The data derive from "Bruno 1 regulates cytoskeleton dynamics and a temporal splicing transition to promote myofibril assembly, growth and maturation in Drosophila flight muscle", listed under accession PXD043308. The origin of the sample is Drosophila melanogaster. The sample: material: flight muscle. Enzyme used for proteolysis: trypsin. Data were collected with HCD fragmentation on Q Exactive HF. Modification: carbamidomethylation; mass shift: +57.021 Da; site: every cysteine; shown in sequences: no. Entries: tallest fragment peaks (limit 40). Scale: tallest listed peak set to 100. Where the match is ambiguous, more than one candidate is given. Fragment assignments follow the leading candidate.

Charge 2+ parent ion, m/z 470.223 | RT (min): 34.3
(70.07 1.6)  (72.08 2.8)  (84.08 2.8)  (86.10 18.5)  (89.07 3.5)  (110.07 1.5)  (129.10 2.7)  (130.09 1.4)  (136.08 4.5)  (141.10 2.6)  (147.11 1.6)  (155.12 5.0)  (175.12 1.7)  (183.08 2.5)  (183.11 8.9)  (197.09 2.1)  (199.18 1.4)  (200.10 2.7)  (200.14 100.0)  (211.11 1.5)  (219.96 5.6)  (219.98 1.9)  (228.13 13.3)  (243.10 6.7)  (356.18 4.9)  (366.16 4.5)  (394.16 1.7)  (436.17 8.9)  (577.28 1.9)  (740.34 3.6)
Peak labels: 86.10 is immonium L/I, 136.08 is immonium Y, 175.12 is y1, 183.08 is b2-NH3, 200.10 is b2, 577.28 is y4, 740.34 is y5
Putative peptide: AQYELCR
Confidence: probable
Competing matches: n/a
Calculated monoisotopic mass: 938.4280 Da | Explained intensity: 16% | Cleavages seen: 3 of 6 | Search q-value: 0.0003 | Observed mass: 938.431 Da | Order not fixed by the main ion series: A1-Q2, E4-C6